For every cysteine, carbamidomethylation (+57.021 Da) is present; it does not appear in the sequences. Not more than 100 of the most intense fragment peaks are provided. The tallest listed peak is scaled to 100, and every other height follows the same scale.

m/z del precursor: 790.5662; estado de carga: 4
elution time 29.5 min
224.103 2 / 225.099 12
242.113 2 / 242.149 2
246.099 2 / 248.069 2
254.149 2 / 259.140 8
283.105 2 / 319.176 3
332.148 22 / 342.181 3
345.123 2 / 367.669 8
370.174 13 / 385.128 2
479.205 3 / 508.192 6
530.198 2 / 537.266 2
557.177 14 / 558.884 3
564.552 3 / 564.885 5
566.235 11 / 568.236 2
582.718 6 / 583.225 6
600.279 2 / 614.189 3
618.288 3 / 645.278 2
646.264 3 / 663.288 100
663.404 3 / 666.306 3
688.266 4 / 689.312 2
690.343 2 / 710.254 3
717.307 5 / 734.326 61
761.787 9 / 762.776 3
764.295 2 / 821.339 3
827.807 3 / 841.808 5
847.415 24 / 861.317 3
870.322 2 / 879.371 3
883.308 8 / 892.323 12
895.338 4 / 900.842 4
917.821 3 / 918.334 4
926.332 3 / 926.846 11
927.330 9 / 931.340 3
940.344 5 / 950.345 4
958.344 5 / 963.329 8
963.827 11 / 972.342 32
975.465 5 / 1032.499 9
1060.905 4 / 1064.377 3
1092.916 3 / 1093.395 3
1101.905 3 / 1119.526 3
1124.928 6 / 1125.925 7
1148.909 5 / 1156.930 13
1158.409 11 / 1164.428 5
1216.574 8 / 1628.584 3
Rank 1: HSCGDGFCSRPNM[+15.9949]CTCPSGQIAPSCGSR [99%]
PTMs: oxidation on M13 | Formula: C121H191N43O45S6 | Calculated mass: 3158.2303 Da | Share of listed intensity explained: 73% | Bond coverage: 19 of 27 | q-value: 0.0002 | Measured neutral mass: 3158.236 Da | Order not fixed by the main ion series: H1-S2, G4-D5, F7-R10, P11-N12, G26-R28
Annotated peaks:
internal-PSG-H2O: 224.10
b2+: 225.10
internal-PSG: 242.11
internal-QI: 242.15
internal-SC: 248.07
y3+: 319.18
y6++: 332.15
internal-CPS: 345.12
y7++: 367.67
internal-PSGQ: 370.17
b3+: 385.13
y4+: 479.21
b13+++: 508.19
b5+: 557.18
y5+: 566.24
b10++: 582.72
b10++ isotope: 583.23
y12-NH3++: 600.28
b6+: 614.19
y6-H2O+: 645.28
y6-NH3+: 646.26
y6+: 663.29
b12++: 688.27
y7-NH3+: 717.31
y7+: 734.33
b13++: 761.79
b14++: 841.81
y8+: 847.42
b15-H2O++: 883.31
b15++: 892.32
b16-H2O++: 963.33
b16-NH3++: 963.83
b16++: 972.34
y9+: 975.47
y10+: 1032.50
b18++: 1064.38
y11+: 1119.53
b20++: 1156.93
b10+: 1164.43
y12+: 1216.57

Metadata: Origin (species): Sus scrofa domesticus. Sample details: material: decellularized heart extracellular matrix hydrogel. For digestion, trypsin was used. Instrument used: Q Exactive HF. Fragmentation used: HCD.